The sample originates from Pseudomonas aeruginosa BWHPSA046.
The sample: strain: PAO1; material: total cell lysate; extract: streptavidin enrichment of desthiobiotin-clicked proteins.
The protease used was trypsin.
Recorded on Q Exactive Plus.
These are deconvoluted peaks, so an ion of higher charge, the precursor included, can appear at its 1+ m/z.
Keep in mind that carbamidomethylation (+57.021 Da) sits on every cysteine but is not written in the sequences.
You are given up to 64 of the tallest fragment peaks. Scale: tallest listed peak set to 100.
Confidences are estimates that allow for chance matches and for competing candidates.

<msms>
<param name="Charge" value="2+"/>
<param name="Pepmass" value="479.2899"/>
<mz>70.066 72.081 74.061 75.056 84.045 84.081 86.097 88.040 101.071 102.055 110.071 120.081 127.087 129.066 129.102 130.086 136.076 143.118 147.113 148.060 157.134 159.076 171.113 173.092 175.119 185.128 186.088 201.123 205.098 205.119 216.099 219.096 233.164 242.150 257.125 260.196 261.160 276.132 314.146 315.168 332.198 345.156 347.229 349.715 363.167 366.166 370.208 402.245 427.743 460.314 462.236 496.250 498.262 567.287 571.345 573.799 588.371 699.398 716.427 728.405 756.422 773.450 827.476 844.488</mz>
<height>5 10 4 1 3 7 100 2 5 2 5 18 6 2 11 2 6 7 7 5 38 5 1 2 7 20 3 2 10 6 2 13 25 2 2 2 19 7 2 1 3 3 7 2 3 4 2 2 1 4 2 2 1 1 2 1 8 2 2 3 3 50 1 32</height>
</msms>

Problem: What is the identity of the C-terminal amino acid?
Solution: K, that is, lysine.

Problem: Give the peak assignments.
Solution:
86.097	imm. L/I
773.450	y7
157.134	a2
844.488	y8
185.128	b2
129.102	y1-H2O
588.371	y5
347.229	y3
147.113	y1
84.081	imm. K-NH3
101.071	imm. Q
460.314	y4
84.045	imm. Q-NH3
756.422	y7-NH3
186.088	internal GQ
314.146	internal GQQ
571.345	y5-NH3
242.150	b3
699.398	y6-NH3
129.066	internal AG
130.086	y1-NH3
370.208	b4
257.125	internal QQ
201.123	internal LS
349.715	y6-H2O²⁺
716.427	y6
260.196	y2
498.262	b5

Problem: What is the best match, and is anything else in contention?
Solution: LAGQQLSIK, probability 0.99

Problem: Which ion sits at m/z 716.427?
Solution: The identity of the m/z 716.427 peak is y6: the last 6 residues (QQLSIK), charge 1+.

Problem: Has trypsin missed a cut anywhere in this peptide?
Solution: The peptide contains none.

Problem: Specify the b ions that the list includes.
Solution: b2, b3, b4 and b5.

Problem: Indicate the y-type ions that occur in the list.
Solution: y1, y2, y3, y4, y5, y6, y7 and y8.